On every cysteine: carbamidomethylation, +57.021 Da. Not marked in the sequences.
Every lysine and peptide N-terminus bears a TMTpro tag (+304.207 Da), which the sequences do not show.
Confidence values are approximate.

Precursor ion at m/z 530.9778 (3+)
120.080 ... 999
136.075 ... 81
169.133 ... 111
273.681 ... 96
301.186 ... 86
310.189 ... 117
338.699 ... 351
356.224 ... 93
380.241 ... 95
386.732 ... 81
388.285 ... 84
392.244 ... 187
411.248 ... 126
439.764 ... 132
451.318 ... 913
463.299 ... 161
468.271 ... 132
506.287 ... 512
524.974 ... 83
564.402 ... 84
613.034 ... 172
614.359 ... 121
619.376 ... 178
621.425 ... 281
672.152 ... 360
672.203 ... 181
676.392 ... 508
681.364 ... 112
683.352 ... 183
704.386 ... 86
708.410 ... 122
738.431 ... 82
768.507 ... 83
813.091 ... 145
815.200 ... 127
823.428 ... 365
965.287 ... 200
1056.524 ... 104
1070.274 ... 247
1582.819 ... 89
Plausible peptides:
1) SNLGM(ox)FGIK: 99%
Modified residues: oxidation on M5
Molecular formula: C59[13C]14H121N13[15N]4O19S
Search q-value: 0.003
Protein's organism: Homo sapiens
Precursor neutral mass: 1589.912 Da
Peptide ends: one end was not made by the enzyme
Peak identities: 120.08 (imm(F)) | 392.24 (b1) | 451.32 (y1) | 506.29 (b2) | 524.97 (precursor-H2O^3+) | 564.40 (y2) | 619.38 (b3) | 621.43 (y3) | 676.39 (b4) | 823.43 (b5)

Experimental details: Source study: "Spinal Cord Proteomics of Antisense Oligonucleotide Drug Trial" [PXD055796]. Organism of origin: Homo sapiens. Urea lysis, LysC/trypsin digestion, HLB desalting, TMT labelling with a pooled internal standard per batch, high-pH reversed-phase offline fractionation, nano C18 180-min gradient, data-dependent HCD MS/MS on Orbitrap Astral. Conditions of this sample: run type: fraction series; material: spinal cord tissue; extract: high-pH reversed-phase peptide fraction; fraction: 23. Digestion was done with trypsin. Measured on Orbitrap Astral (HCD).